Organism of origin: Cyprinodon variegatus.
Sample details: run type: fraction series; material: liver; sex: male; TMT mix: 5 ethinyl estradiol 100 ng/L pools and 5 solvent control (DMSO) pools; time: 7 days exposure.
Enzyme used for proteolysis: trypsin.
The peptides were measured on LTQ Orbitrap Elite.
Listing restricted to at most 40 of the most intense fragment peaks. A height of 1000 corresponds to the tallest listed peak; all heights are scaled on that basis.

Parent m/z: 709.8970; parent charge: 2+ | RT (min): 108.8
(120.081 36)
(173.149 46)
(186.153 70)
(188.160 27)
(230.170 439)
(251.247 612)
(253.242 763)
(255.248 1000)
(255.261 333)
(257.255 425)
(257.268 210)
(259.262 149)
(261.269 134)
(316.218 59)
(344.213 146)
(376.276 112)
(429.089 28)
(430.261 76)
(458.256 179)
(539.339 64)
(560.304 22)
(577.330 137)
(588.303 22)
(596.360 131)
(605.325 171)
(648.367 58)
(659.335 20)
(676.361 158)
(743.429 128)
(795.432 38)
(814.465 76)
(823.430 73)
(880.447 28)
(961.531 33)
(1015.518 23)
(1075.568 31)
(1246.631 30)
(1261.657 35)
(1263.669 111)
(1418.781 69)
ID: [+229.1629]-NNFAFGYK[+229.1629]
Certainty: secure, 99%
Molecular formula: C62[13C]8H101N13[15N]2O16 | Theoretical neutral mass: 1417.7760 Da | Precursor mass error: +2.4 ppm | Intensity explained: 36% | Cleavages seen: 7 of 7 | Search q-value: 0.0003 | Residues the ladder does not order: none
Matched peaks: 376.276 y1 | 539.339 y2 | 596.360 y3 | 743.429 y4 | 814.465 y5 | 961.531 y6 | 1075.568 y7 | 344.213 b1 | 458.256 b2 | 605.325 b3 | 676.361 b4 | 823.430 b5 | 880.447 b6 | 588.303 b3-NH3 | 659.335 b4-NH3 | 316.218 a1 | 430.261 a2 | 577.330 a3 | 648.367 a4 | 795.432 a5 | 1418.781 precursor | 120.081 immonium F | 230.170 tag ion